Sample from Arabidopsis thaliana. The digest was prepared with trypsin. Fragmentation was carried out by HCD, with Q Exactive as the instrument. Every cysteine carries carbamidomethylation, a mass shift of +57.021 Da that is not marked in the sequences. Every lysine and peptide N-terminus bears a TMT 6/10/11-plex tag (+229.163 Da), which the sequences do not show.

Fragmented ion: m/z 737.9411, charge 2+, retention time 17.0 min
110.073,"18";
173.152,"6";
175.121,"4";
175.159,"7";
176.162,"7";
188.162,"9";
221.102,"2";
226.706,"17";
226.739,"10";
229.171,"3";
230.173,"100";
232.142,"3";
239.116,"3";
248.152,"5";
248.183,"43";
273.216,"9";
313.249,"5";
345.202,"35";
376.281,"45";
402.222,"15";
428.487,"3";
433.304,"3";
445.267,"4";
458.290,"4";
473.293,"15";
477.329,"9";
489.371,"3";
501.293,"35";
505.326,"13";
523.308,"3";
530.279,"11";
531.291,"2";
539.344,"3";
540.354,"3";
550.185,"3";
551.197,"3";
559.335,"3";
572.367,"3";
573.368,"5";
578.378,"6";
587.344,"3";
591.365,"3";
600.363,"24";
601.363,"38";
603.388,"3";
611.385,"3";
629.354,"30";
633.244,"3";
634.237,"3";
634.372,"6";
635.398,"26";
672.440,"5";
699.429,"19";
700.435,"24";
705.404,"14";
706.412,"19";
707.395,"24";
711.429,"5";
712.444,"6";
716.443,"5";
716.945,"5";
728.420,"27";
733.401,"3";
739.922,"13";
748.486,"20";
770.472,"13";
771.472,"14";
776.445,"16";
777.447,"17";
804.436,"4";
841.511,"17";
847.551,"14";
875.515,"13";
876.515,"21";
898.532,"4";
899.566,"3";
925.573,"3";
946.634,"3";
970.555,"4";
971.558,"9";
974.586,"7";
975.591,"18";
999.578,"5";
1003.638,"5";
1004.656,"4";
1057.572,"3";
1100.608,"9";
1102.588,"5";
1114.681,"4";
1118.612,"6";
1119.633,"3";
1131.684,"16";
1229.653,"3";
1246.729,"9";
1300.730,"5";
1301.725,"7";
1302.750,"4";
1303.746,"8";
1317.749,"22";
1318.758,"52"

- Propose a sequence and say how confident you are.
  * DGVVVAAEEK [very strong]

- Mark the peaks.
  230.17 = intact tag | 345.20 = b_1 | 376.28 = y_1 | 402.22 = b_2 | 501.29 = b_3 | 505.33 = y_2 | 572.37 = a_4 | 600.36 = b_4 | 634.37 = y_3 | 699.43 = b_5 | 705.40 = y_4 | 770.47 = b_6 | 776.45 = y_5 | 841.51 = b_7 | 875.52 = y_6 | 970.56 = b_8 | 974.59 = y_7

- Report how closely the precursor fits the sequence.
  The theoretical value, m/z 737.9295, yields a relative error of +15.7 ppm.

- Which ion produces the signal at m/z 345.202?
  The ion observed at m/z 345.202 is b_1. It represents the first residue (D), charge 1+.